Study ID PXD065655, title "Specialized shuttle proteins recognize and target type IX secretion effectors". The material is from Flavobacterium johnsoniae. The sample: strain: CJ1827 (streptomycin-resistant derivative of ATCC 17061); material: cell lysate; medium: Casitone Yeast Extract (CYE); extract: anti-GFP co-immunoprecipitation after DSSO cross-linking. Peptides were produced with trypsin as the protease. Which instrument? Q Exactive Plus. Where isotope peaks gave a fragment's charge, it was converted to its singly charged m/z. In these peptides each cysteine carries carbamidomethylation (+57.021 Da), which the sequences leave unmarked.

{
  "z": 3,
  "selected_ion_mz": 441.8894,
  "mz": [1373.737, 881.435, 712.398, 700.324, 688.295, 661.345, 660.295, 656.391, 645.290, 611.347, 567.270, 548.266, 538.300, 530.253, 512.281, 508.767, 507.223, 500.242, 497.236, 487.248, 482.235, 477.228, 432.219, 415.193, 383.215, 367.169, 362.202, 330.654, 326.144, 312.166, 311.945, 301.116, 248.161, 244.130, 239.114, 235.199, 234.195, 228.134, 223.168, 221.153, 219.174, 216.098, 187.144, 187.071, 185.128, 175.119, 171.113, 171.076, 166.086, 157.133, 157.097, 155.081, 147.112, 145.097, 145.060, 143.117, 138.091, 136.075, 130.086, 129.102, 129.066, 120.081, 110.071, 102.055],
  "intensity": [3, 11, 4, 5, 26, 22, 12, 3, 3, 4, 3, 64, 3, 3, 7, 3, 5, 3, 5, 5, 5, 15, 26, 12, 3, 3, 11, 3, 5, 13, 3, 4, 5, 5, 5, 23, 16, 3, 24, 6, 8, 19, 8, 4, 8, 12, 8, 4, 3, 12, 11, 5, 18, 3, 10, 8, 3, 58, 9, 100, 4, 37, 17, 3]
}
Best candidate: GVSGAAGYIADNTK [99%]
Modifications: none | Theoretical neutral mass: 1322.6466 Da | Precursor error: -0.2 ppm | Matched intensity: 57% | Cleavages seen: 10 of 13 | Protein: Susd and RagB outer membrane lipoprotein (SAMN05444388_10227, A0A1M5IBB6) | Residues: 387-400 | Species: Flavobacterium johnsoniae | Precursor neutral mass: 1322.646 Da
Fragment assignments: 129.066 [internal-GA] | 129.102 [a2] | 130.086 [y1-NH3] | 136.075 [imm. Y] | 145.060 [internal-SG] | 147.112 [y1] | 157.097 [b2] | 157.133 [internal-IA-CO] | 185.128 [internal-IA] | 187.071 [internal-AD] | 216.098 [internal-NT] | 244.130 [b3] | 248.161 [y2] | 301.116 [internal-ADN] | 362.202 [y3] | 432.219 [y8-H2O²⁺] | 477.228 [y4] | 482.235 [b7-H2O] | 500.242 [b7] | 530.253 [y5-H2O] | 548.266 [y5] | 645.290 [b8-H2O] | 661.345 [y6] | 881.435 [y8]